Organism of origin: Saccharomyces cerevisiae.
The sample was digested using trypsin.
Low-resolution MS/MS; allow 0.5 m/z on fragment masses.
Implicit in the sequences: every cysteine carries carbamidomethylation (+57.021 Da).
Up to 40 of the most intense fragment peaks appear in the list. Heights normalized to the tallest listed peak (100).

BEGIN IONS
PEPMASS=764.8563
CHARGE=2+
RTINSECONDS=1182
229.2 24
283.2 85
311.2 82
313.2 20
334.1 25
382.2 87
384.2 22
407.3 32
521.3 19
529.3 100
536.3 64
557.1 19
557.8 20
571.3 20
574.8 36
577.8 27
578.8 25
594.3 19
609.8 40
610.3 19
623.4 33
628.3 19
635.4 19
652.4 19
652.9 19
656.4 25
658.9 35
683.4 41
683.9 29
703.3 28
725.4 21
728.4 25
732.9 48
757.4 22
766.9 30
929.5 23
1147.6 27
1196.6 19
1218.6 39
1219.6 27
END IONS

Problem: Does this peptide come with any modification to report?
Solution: Yes, it is modified: oxidation on M4.

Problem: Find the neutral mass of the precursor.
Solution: 1527.698 Da, where the mass equals 2 times (m/z − 1.00728).

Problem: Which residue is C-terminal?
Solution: Lysine (K).

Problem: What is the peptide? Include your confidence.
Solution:
  YFAM(+15.99)DSYVEFIK (0.99)

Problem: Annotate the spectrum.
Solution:
- a2+, 283.2
- b2+, 311.2
- b3+, 382.2
- y3+, 407.3
- b4+, 529.3
- y4+, 536.3
- y10++, 609.8
- y5+, 635.4
- y11++, 683.4
- a6+, 703.3
- y9+, 1147.6
- y10+, 1218.6
- y10+ iso1, 1219.6

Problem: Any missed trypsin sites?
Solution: No missed sites.

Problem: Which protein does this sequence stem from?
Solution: Aminopeptidase Y (APE3, P37302), residues 281 to 292.

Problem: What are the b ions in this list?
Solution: b2, b3 and b4.

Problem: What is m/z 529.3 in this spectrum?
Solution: Ion: b4+. m/z: 529.3. Corresponds to the first 4 residues (YFAM), charge 1+.